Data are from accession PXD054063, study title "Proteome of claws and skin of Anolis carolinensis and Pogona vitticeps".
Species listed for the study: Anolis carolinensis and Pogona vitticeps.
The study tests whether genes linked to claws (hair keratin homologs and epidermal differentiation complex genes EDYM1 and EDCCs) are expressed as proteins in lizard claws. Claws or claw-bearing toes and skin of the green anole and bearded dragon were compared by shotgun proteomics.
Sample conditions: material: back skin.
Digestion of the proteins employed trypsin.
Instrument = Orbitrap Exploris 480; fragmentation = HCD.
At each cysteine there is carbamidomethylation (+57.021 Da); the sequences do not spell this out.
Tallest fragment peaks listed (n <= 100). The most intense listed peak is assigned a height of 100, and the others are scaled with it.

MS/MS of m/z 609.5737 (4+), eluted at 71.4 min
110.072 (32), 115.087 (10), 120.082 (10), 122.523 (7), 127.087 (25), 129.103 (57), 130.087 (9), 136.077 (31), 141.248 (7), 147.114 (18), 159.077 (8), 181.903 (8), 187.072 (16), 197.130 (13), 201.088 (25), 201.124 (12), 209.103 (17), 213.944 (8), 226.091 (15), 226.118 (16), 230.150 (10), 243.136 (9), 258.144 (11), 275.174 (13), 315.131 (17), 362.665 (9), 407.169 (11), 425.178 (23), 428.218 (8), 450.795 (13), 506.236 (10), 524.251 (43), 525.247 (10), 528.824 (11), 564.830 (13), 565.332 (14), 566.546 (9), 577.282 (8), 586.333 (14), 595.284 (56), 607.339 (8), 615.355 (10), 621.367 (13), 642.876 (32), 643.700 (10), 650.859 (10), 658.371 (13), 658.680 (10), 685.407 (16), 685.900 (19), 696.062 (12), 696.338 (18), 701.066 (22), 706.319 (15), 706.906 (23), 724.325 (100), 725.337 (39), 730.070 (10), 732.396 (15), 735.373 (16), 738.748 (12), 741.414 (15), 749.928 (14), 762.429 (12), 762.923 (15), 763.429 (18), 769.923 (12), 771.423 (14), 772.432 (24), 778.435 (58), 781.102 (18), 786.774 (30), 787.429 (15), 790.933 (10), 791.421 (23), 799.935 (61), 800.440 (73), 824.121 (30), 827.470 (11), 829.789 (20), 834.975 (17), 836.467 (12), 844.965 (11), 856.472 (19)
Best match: HADTVAELGEQIDNLQRVK[+43.0058]QK
ID confidence: very low, 35%
Labelled peaks: imm(H) at 110.072, y1-H2O at 129.103, y1-NH3 at 130.087, y1 at 147.114, b2 at 209.103, y2-NH3 at 258.144, y2 at 275.174, internal GEQ at 315.131, b7++ at 362.665, b4-H2O at 407.169, b4 at 425.178, internal LGEQ at 428.218, b5-H2O at 506.236, b5 at 524.251, y8++ at 528.824, b6-H2O at 577.282, y9++ at 586.333, b6 at 595.284, y10++ at 642.876, b7-H2O at 706.319, y11++ at 706.906, b7 at 724.325, y12-H2O++ at 762.429, y12-NH3++ at 762.923, y12-NH3++ M+1 at 763.429, y12++ at 771.423, y13-H2O++ at 790.933, y13-NH3++ at 791.421, y13++ at 799.935, y13++ M+1 at 800.440, y14++ at 856.472